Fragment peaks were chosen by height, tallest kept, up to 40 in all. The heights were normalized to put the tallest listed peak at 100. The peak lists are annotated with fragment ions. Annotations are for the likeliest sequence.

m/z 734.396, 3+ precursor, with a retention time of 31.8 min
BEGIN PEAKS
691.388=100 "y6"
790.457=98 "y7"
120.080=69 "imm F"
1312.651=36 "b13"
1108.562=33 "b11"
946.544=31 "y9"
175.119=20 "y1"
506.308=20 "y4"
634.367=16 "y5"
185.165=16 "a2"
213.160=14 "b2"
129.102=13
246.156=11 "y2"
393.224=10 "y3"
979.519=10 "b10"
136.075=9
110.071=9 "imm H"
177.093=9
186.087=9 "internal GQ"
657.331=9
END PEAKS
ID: VLLIHGSSGDEFGVVGQLFAR
Posterior probability: 99%
Mods: none
Formula: C100H157N27O29
Intensity explained: 93%

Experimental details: Sample conditions: material: biological traces on historical clothing; extract: SDS-PAGE single band, trypsin digest. Proteolytic enzyme: trypsin. Acquisition was done on Orbitrap Astral.